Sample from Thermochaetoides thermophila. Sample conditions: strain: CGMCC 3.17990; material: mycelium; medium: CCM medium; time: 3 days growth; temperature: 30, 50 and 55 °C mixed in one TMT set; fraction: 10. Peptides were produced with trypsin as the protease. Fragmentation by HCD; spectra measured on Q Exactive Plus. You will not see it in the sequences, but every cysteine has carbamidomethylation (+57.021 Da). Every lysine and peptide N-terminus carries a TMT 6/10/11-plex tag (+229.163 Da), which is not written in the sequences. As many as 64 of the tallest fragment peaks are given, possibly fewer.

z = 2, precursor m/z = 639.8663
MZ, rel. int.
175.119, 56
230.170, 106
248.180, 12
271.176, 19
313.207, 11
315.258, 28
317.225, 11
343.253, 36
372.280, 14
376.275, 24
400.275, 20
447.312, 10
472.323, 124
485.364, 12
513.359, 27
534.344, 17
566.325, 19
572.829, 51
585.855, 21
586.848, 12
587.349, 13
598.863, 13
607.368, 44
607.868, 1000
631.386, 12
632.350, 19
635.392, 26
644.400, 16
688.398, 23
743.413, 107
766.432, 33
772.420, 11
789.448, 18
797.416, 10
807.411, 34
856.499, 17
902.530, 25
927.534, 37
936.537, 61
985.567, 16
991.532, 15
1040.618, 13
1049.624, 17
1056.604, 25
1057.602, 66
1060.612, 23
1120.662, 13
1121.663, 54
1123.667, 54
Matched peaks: 175.12 -> y1+; 230.17 -> tag ion; 271.18 -> y2-NH3+; 472.32 -> y4+; 587.35 -> y5+; 607.87 -> prec-CH4SO++; 688.40 -> y6+; 743.41 -> b5-CH4SO+; 772.42 -> y7-NH3+; 789.45 -> y7+; 807.41 -> b5+; 856.50 -> b6-CH4SO+; 902.53 -> y8+; 927.53 -> b7-CH4SO+; 991.53 -> b7+; 1040.62 -> b8-CH4SO+
Sequence: M[+15.9949]LTTDLALR, probability 0.90
Modifications: oxidation on M1 | Molecular formula: C52[13C]4H100N13[15N]O17S | Precursor error: -2.8 ppm | Precursor neutral mass: 1277.718 Da | Order not fixed by the main ion series: L6-A7
Probably co-isolated: IGIMTSAK/2 at m/z 639.89, with 376.28 -> y1+; 400.28 -> b2+; 447.31 -> y2+; 513.36 -> b3+; 534.34 -> y3+; 635.39 -> y4+; 644.40 -> b4+; 766.43 -> y5+; 936.54 -> y7+